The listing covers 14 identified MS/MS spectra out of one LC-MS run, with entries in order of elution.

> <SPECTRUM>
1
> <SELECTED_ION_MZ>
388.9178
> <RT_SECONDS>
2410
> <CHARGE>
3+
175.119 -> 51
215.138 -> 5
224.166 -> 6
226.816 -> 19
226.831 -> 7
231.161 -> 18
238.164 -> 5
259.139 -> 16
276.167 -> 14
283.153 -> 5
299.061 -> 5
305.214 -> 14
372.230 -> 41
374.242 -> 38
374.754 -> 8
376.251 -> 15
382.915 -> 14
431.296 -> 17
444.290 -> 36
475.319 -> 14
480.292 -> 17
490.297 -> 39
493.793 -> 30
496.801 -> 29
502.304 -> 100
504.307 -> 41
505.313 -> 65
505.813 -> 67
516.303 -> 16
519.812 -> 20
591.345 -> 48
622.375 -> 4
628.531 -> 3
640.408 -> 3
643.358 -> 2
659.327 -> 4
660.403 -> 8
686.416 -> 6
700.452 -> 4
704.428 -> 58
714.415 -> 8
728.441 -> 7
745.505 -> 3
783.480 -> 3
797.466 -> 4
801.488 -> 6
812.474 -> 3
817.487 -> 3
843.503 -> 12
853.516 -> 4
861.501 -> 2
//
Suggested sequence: [TMTpro]-RLTTLTR
Posterior probability: 98%
Share of listed intensity explained: 29%
Observed mass: 1163.732 Da
What each peak is: 175.12 y1, 276.17 y2, 490.30 y4, 591.35 y5, 704.43 y6, 231.16 b1++, 259.14 y2-NH3, 686.42 y6-H2O, 382.92 precursor-H2O+++, 305.21 intact tag

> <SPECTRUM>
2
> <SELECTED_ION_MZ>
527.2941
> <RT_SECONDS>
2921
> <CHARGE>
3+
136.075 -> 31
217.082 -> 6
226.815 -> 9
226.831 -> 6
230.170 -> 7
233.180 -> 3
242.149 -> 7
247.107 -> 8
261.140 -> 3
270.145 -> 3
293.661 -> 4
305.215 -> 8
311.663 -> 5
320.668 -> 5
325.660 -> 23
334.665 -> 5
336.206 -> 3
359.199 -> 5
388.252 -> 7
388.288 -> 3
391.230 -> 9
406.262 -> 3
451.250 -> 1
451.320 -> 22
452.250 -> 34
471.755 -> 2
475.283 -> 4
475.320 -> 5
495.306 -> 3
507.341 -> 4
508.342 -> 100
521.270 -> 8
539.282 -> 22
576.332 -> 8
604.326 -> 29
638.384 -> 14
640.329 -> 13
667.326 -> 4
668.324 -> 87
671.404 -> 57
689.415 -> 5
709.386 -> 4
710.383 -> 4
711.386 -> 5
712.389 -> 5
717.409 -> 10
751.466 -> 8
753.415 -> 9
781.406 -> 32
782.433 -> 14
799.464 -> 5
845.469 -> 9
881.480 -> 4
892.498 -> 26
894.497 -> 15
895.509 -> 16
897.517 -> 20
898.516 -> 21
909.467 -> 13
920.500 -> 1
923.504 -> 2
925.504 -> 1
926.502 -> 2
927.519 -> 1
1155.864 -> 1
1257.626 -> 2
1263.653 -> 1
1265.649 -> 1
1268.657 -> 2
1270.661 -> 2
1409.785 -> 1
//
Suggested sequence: [TMTpro]-M[Oxidation]SELQYGK[TMTpro]
Posterior probability: 99%
Share of listed intensity explained: 63%
Observed mass: 1578.860 Da
What each peak is: 451.32 y1, 508.34 y2, 671.40 y3, 336.21 y3++, 799.46 y4, 452.25 b1, 539.28 b2, 668.32 b3, 781.41 b4, 909.47 b5, 782.43 y4-NH3, 475.28 b2-CH4SO, 521.27 b2-H2O, 604.33 b3-CH4SO, 717.41 b4-CH4SO, 845.47 b5-CH4SO, 640.33 a3, 753.42 a4, 217.08 internal-SE, 242.15 internal-LQ, 136.08 imm(Y), 305.22 intact tag

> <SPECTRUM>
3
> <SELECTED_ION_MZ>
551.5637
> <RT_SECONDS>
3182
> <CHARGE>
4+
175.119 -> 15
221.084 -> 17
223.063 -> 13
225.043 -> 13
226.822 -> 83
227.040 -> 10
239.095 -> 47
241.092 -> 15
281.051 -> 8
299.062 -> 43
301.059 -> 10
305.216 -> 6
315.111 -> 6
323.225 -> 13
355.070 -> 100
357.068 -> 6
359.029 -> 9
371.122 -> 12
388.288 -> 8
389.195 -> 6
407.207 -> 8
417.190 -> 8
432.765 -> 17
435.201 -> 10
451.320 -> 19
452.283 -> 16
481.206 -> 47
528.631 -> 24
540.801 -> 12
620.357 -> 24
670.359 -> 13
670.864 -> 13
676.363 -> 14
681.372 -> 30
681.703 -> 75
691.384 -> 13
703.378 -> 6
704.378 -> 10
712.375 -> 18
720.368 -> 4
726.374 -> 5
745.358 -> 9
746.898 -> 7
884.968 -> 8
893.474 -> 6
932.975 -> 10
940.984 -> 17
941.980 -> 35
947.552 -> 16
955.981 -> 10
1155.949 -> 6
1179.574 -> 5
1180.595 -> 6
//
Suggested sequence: [TMTpro]-LSDAYRITDK[TMTpro]QER
Posterior probability: 90%
Share of listed intensity explained: 14%
Observed mass: 2202.226 Da
What each peak is: 175.12 y1, 432.77 y4++, 540.80 y6++, 528.63 y10+++, 893.47 y12++, 620.36 b3, 670.36 b9++, 884.97 y12-NH3++, 305.22 intact tag, 670.86 b9++ isotope

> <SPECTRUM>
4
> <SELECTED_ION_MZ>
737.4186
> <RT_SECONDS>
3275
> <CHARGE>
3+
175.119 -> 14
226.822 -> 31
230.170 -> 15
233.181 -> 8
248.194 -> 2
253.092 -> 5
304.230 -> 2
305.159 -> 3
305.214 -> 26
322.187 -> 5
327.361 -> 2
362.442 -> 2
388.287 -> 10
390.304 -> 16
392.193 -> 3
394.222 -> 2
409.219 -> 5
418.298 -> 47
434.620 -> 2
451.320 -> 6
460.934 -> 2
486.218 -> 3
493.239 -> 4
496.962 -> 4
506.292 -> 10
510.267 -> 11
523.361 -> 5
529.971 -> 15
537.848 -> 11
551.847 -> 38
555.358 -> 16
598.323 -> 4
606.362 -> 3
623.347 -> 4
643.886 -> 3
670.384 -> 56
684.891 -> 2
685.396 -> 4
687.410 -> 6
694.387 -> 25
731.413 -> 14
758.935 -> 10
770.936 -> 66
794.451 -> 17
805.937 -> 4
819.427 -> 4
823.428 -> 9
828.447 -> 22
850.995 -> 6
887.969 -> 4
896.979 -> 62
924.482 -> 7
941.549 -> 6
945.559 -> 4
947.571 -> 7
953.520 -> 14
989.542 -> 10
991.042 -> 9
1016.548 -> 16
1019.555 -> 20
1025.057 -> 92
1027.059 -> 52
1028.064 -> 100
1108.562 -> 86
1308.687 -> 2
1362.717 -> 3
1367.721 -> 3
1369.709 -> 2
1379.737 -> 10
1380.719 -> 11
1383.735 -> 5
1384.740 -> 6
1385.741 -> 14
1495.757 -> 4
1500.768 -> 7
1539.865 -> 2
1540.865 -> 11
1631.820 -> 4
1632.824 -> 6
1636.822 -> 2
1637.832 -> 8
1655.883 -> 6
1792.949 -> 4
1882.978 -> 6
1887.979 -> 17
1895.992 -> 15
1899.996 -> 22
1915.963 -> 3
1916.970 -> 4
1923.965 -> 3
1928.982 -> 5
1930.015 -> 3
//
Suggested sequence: [TMTpro]-IHDK[TMTpro]PSTEAITSFR
Posterior probability: 99%
Share of listed intensity explained: 49%
Observed mass: 2209.234 Da
What each peak is: 175.12 y1, 322.19 y2, 409.22 y3, 510.27 y4, 623.35 y5, 694.39 y6, 823.43 y7, 924.48 y8, 1108.56 y10, 1540.87 y11, 770.94 y11++, 1655.88 y12, 828.45 y12++, 1792.95 y13, 896.98 y13++, 598.32 y13+++, 418.30 b1, 555.36 b2, 670.38 b3, 551.85 b4++, 643.89 b6++, 758.94 b8++, 794.45 b9++, 851.00 b10++, 305.16 y2-NH3, 392.19 y3-NH3, 493.24 y4-NH3, 887.97 y13-H2O++, 390.30 a1, 731.41 precursor-H2O+++, 253.09 internal-HD, 486.22 internal-PSTEA, 685.40 internal-HDK[TMTpro], 305.21 intact tag

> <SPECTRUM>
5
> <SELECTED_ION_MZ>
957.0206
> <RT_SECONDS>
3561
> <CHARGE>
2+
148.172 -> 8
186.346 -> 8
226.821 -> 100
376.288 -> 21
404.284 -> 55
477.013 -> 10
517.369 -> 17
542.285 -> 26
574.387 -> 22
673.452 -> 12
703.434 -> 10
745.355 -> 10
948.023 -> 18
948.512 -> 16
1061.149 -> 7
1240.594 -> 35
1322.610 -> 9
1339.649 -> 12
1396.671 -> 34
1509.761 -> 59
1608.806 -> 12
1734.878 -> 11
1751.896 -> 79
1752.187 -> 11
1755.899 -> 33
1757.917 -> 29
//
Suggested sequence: [TMTpro]-VIGVGGGGGNAVEHMVR
Posterior probability: 90%
Share of listed intensity explained: 50%
Observed mass: 1912.027 Da
What each peak is: 542.29 y4, 1240.59 y13, 1339.65 y14, 1396.67 y15, 1509.76 y16, 404.28 b1, 517.37 b2, 574.39 b3, 673.45 b4, 1322.61 y14-NH3, 376.29 a1, 948.02 precursor-H2O++, 948.51 precursor-NH3++

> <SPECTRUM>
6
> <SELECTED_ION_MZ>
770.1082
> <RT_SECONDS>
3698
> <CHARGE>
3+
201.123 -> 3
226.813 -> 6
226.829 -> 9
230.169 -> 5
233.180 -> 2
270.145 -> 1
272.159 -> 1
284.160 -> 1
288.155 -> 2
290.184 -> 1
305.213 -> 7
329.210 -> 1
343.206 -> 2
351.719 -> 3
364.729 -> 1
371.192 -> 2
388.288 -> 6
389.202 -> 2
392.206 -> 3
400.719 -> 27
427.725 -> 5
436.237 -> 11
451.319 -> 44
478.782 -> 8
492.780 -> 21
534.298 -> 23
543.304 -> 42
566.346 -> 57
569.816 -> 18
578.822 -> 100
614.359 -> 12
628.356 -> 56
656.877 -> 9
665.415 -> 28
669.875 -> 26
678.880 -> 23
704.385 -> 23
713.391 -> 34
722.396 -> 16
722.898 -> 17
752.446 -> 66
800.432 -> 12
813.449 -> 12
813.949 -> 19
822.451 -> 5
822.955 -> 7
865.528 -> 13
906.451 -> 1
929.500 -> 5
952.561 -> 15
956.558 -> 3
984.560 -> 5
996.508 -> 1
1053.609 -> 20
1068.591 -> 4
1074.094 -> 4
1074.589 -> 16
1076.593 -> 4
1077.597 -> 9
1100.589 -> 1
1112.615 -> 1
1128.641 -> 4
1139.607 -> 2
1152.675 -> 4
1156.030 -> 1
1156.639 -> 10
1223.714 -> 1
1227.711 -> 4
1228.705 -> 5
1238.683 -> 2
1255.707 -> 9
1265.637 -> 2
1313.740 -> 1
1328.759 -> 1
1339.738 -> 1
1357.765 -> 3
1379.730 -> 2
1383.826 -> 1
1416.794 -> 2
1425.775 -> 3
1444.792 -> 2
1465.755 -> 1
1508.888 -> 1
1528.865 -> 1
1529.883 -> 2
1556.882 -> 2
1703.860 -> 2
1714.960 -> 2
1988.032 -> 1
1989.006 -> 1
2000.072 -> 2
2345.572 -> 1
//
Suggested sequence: [TMTpro]-RSHDALTAVTSLSVDK[TMTpro]
Posterior probability: 99%
Share of listed intensity explained: 83%
Observed mass: 2307.303 Da
What each peak is: 451.32 y1, 566.35 y2, 665.42 y3, 752.45 y4, 865.53 y5, 952.56 y6, 1053.61 y7, 1152.68 y8, 1223.71 y9, 1508.89 y12, 343.21 b3++, 800.43 b4, 400.72 b4++, 436.24 b5++, 984.56 b6, 492.78 b6++, 543.30 b7++, 1156.64 b8, 578.82 b8++, 1255.71 b9, 628.36 b9++, 678.88 b10++, 722.40 b11++, 1556.88 b12, 822.45 b13++, 929.50 b15++, 392.21 b4-NH3++, 427.73 b5-NH3++, 534.30 b7-H2O++, 1139.61 b8-NH3, 569.82 b8-H2O++, 1238.68 b9-NH3, 1339.74 b10-NH3, 669.88 b10-H2O++, 1425.78 b11-H2O, 713.39 b11-H2O++, 813.45 b13-H2O++, 813.95 b13-NH3++, 956.56 a6, 1128.64 a8, 1227.71 a9, 1528.87 a12, 201.12 internal-VT, 270.15 internal-VTS-H2O, 272.16 internal-TAV, 288.16 internal-VTS, 389.20 internal-TSLS, 305.21 intact tag, 722.90 b11++ isotope, 822.96 b13++ isotope, 1228.71 a9 isotope

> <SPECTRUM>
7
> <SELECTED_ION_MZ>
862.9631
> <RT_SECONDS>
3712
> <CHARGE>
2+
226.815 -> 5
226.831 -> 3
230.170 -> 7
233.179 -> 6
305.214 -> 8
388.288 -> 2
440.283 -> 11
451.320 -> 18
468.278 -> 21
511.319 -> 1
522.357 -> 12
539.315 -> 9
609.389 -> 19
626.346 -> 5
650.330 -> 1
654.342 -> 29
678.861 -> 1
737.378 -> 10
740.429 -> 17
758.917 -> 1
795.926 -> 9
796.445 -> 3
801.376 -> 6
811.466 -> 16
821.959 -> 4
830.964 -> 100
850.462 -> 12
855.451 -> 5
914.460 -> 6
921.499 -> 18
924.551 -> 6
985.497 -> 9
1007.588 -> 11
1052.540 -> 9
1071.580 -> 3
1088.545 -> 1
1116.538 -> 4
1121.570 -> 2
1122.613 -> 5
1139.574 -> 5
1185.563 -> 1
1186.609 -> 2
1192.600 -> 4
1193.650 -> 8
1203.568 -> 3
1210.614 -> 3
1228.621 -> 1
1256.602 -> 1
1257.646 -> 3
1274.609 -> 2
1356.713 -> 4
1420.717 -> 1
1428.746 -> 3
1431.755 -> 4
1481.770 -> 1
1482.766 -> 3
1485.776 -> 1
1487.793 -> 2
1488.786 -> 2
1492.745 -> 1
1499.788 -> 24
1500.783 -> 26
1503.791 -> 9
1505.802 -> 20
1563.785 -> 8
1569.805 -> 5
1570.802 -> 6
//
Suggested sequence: [TMTpro]-YADM[Oxidation]LAMSAK[TMTpro]
Posterior probability: 99%
Share of listed intensity explained: 69%
Observed mass: 1723.912 Da
What each peak is: 451.32 y1, 522.36 y2, 609.39 y3, 740.43 y4, 811.47 y5, 924.55 y6, 1071.58 y7, 1186.61 y8, 1257.65 y9, 468.28 b1, 539.32 b2, 654.34 b3, 801.38 b4, 914.46 b5, 985.50 b6, 1116.54 b7, 1203.57 b8, 1274.61 b9, 1007.59 y7-CH4SO, 1122.61 y8-CH4SO, 1193.65 y9-CH4SO, 737.38 b4-CH4SO, 850.46 b5-CH4SO, 921.50 b6-CH4SO, 1052.54 b7-CH4SO, 1139.57 b8-CH4SO, 1185.56 b8-H2O, 1210.61 b9-CH4SO, 1256.60 b9-H2O, 440.28 a1, 511.32 a2, 626.35 a3, 1088.55 a7, 830.96 precursor-CH4SO++, 305.21 intact tag

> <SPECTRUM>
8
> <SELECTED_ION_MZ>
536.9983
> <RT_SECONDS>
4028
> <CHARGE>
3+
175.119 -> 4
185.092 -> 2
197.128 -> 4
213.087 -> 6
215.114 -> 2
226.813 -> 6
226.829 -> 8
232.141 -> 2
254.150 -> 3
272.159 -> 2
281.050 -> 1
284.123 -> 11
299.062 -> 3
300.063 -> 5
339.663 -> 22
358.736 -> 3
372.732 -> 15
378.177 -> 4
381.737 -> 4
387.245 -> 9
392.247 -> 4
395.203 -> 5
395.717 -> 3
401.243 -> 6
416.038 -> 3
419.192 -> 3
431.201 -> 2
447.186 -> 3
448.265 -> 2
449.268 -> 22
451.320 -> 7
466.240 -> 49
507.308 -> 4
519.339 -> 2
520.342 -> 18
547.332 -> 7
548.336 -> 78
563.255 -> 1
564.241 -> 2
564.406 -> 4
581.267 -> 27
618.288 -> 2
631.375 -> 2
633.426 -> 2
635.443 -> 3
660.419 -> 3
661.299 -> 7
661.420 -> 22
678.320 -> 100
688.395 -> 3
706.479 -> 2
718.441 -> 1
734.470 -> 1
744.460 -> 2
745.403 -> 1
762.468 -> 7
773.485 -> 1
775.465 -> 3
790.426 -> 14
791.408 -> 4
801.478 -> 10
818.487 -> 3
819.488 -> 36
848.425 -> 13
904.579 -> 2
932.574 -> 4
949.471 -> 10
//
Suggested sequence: [TMTpro]-TTPADIAALK[TMTpro]
Posterior probability: 90%
Share of listed intensity explained: 5%
Observed mass: 1607.973 Da
What each peak is: 451.32 y1, 564.41 y2, 635.44 y3, 706.48 y4, 507.31 b2, 790.43 b5

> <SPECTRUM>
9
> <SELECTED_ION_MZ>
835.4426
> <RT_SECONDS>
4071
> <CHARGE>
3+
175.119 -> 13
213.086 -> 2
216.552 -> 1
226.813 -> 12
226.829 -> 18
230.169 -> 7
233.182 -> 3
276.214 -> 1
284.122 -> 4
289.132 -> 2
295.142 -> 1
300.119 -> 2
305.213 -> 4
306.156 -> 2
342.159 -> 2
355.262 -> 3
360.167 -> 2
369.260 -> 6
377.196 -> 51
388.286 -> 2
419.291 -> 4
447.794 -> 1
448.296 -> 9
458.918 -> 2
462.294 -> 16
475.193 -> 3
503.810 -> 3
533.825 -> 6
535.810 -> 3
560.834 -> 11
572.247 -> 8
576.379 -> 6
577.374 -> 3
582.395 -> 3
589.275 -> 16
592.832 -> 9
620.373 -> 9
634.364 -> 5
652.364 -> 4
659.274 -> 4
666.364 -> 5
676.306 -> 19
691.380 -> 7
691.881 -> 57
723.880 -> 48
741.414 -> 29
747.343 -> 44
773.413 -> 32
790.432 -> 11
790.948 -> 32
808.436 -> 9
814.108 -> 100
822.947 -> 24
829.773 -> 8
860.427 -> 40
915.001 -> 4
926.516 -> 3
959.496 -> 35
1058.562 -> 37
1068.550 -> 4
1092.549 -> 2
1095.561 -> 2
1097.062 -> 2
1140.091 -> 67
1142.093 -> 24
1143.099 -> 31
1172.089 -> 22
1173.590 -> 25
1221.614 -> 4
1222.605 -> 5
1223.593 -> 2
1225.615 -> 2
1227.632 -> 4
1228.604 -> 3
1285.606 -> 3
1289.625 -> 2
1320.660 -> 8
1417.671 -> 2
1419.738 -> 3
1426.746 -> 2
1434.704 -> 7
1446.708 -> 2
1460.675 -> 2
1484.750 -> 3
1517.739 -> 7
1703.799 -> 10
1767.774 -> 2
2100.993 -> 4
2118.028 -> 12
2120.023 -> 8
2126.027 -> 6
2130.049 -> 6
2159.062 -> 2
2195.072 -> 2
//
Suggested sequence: [TMTpro]-K[TMTpro]GEM[Oxidation]NFDVVIASPDAMR
Posterior probability: 99%
Share of listed intensity explained: 55%
Observed mass: 2503.306 Da
What each peak is: 175.12 y1, 306.16 y2, 377.20 y3, 589.28 y5, 295.14 y5++, 676.31 y6, 747.34 y7, 860.43 y8, 959.50 y9, 1058.56 y10, 1173.59 y11, 1320.66 y12, 1434.70 y13, 369.26 b1++, 462.29 b3++, 535.81 b4++, 592.83 b5++, 666.36 b6++, 723.88 b7++, 773.41 b8++, 822.95 b9++, 915.00 b11++, 289.13 y2-NH3, 360.17 y3-NH3, 475.19 y4-NH3, 572.25 y5-NH3, 659.27 y6-NH3, 1417.67 y13-NH3, 1517.74 y14-CH4SO, 1703.80 y16-CH4SO, 814.11 precursor-CH4SO+++, 829.77 precursor-NH3+++, 213.09 internal-PD, 284.12 internal-PDA, 300.12 internal-SPD, 305.21 intact tag

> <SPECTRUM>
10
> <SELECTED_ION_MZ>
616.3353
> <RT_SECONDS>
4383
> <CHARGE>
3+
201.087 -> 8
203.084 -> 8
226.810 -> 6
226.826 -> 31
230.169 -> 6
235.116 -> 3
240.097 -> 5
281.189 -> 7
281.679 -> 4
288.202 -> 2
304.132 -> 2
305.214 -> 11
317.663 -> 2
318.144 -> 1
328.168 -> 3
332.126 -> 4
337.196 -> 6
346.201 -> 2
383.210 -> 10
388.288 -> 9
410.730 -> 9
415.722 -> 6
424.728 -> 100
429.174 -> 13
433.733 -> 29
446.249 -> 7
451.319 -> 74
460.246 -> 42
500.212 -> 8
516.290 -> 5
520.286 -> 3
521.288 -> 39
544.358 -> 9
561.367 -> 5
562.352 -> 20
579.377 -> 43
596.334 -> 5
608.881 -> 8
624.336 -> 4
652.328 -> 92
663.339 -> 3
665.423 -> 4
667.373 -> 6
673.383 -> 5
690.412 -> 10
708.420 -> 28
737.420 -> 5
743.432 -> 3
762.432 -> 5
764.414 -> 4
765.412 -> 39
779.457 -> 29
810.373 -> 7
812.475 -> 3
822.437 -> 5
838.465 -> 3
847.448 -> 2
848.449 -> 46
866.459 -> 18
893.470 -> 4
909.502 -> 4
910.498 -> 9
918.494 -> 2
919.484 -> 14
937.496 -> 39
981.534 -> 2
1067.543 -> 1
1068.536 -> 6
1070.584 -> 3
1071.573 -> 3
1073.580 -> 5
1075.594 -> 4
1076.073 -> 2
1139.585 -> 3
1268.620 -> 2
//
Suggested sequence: [TMTpro]-TDMLTAMAEQK[TMTpro]
Posterior probability: 99%
Share of listed intensity explained: 59%
Observed mass: 1845.984 Da
What each peak is: 451.32 y1, 579.38 y2, 708.42 y3, 779.46 y4, 910.50 y5, 981.53 y6, 521.29 b2, 652.33 b3, 765.41 b4, 866.46 b5, 937.50 b6, 1068.54 b7, 1268.62 b9, 561.37 y2-H2O, 562.35 y2-NH3, 281.68 y2-NH3++, 690.41 y3-H2O, 346.20 y3-NH3++, 762.43 y4-NH3, 893.47 y5-NH3, 848.45 b5-H2O, 919.48 b6-H2O, 624.34 a3, 737.42 a4, 838.47 a5, 909.50 a6, 201.09 internal-AE, 203.08 internal-AM, 304.13 internal-TAM, 332.13 internal-MAE, 305.21 intact tag

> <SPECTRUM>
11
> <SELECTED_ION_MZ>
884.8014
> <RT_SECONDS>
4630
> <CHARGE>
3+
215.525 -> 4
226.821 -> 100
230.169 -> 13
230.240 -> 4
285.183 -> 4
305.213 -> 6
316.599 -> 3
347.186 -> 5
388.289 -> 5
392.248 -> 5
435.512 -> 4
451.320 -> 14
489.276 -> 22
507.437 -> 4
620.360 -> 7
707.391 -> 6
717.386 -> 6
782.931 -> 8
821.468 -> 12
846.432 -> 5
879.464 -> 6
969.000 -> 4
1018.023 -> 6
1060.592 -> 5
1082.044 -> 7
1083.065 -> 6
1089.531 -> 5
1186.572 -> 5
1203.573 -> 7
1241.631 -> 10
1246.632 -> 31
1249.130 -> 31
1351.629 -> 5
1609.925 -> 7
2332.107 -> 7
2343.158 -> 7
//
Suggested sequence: [TMTpro]-SVESYK[TMTpro]FNGWELDINSR
Posterior probability: 99%
Share of listed intensity explained: 19%
Observed mass: 2651.382 Da
What each peak is: 489.28 y4, 717.39 y6, 846.43 y7, 1089.53 y9, 1203.57 y10, 392.25 b1, 620.36 b3, 707.39 b4, 1186.57 y10-NH3, 305.21 intact tag

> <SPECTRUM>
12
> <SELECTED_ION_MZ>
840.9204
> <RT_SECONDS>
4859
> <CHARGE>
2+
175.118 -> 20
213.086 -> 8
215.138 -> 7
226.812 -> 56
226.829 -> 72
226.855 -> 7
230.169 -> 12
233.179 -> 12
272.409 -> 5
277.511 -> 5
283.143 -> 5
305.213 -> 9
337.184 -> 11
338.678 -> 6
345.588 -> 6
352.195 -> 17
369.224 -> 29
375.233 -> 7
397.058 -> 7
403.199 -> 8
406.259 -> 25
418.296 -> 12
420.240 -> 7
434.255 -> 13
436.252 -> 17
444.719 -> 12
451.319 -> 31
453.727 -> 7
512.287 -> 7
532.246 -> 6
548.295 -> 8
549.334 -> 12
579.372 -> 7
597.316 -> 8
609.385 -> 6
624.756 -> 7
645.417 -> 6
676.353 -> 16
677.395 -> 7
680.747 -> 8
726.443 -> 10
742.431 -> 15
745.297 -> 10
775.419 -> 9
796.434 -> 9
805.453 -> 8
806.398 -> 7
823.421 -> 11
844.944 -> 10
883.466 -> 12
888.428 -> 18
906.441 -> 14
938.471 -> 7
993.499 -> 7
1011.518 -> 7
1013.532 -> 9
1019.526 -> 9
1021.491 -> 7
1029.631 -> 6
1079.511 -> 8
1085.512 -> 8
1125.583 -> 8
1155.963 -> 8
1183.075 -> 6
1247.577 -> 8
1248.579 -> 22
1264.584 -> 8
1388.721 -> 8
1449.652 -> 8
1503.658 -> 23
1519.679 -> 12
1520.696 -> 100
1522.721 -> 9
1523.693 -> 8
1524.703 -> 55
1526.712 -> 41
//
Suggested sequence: [TMTpro]-EYFNYGWLER
Posterior probability: 85%
Competing matches: [TMTpro]-EYFNYGWIER (prob. 5%)
Leucine and isoleucine cannot be told apart here.
Share of listed intensity explained: 11%
Observed mass: 1679.826 Da
What each peak is, assuming the first: 175.12 y1, 1247.58 y9, 434.26 b1, 597.32 b2, 1021.49 b5, 1264.58 b7, 403.20 y6-H2O++, 406.26 a1, 993.50 a5, 305.21 intact tag
Probably co-isolated: [TMTpro]-DQQETLLTYLQSGNLHSLR (3+, m/z 840.78): 375.23 y3, 548.30 b2, 676.35 b3, 796.43 y7, 883.47 y8, 906.44 b5, 1019.53 b6, 1388.72 y12

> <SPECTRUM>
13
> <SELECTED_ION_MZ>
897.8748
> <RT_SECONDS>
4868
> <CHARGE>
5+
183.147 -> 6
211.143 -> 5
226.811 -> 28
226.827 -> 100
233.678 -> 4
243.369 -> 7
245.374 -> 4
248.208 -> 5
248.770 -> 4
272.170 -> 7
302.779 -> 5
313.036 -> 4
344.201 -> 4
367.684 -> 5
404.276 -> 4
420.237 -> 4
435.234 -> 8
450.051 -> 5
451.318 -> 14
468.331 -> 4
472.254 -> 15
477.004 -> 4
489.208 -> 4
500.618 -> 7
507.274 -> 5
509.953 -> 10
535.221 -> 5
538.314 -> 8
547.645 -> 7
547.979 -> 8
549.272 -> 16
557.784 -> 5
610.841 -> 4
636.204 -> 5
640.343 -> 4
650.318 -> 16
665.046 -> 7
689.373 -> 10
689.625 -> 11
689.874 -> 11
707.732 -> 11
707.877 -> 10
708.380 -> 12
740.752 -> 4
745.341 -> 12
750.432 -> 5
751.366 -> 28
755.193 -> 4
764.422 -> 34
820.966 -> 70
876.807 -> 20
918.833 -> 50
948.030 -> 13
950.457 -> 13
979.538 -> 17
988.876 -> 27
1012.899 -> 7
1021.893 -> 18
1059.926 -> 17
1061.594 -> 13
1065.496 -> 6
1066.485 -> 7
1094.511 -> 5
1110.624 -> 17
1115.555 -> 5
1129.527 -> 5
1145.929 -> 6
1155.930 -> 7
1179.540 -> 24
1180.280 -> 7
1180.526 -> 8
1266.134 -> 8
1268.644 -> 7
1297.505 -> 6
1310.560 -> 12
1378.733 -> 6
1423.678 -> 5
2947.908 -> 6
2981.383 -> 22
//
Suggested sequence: [TMTpro]-TTDRELLSHGLLPGVVQVPHNGQPIVLMNDAQTTGGYPR
Posterior probability: 90%
Share of listed intensity explained: 37%
Observed mass: 4484.338 Da
What each peak is: 272.17 y2, 435.23 y3, 549.27 y5, 650.32 y6, 751.37 y7, 950.46 y9, 1065.50 y10, 1179.54 y11, 1310.56 y12, 1423.68 y13, 1155.93 y33+++, 610.84 b8++, 707.88 b10++, 472.25 b10+++, 764.42 b11++, 509.95 b11+++, 820.97 b12++, 547.65 b12+++, 665.05 b16+++, 707.73 b17+++, 1110.62 b18++, 740.75 b18+++, 547.98 b12+++ isotope, 708.38 b10++ isotope

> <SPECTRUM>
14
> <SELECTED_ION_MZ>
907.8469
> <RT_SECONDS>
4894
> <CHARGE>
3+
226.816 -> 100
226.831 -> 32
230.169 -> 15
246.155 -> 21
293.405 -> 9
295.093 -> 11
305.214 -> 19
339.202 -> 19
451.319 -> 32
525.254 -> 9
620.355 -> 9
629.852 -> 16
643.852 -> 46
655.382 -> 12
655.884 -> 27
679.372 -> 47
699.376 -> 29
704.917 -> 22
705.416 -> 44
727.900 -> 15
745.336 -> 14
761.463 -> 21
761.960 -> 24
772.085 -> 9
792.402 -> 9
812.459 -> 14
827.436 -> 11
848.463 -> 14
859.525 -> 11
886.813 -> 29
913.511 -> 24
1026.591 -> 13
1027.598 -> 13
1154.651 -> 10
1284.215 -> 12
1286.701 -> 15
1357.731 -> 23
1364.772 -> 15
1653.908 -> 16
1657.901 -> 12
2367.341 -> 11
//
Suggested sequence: [TMTpro]-LRDVAPNSEAPLQITLPQLDAR
Posterior probability: 90%
Share of listed intensity explained: 41%
Observed mass: 2720.519 Da
What each peak is: 246.16 y2, 699.38 y6, 812.46 y7, 913.51 y8, 1026.59 y9, 1154.65 y10, 1364.77 y12, 859.53 b5, 1286.70 b9, 643.85 b9++, 1357.73 b10, 679.37 b10++, 727.90 b11++, 848.46 b13++, 339.20 internal-PLQ, 305.21 intact tag, 1027.60 y9 isotope

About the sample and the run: The proteins had been digested by trypsin. Tandem mass spectra were obtained on Orbitrap Fusion Lumos.